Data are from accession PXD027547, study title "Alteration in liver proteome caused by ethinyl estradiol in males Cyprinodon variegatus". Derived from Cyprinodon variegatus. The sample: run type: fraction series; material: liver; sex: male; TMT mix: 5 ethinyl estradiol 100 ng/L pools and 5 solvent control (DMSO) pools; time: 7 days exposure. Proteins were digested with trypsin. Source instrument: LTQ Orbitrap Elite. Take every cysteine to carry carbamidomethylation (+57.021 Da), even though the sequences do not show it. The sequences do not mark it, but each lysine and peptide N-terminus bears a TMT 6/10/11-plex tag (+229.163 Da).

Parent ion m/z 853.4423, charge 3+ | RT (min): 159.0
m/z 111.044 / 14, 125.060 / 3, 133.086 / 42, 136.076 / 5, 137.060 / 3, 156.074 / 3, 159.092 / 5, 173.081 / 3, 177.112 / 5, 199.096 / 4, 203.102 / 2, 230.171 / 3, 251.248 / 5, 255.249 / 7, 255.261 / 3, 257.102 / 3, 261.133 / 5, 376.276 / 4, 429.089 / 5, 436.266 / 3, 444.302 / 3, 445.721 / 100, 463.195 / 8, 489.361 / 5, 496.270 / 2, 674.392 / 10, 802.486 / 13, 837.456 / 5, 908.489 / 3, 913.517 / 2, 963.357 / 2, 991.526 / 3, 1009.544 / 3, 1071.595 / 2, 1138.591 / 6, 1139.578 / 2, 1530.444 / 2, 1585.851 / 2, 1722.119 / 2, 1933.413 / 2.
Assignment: TITEYATEVWGM[Oxidation]EPTDLK (high, 98%)
PTMs: oxidation on M12; Formula: C109[13C]8H182N22[15N]2O37S; Calculated monoisotopic mass: 2557.3028 Da; From protein: Alpha-1,4 glucan phosphorylase (A0A3Q2CIL7); Protein positions: 860-877; Species: Cyprinodon variegatus; Observed mass: 2557.305 Da
Peak annotations: immonium Y 136.076 | immonium W 159.092 | tag ion 230.171 | y1+ 376.276 | b2+ 444.302 | y2+ 489.361 | b4+ 674.392 | y5+ 802.486 | b5+ 837.456 | b6+ 908.489 | y6-H2O+ 913.517 | b7-H2O+ 991.526 | b7+ 1009.544 | y8-CH4SO+ 1071.595 | b8+ 1138.591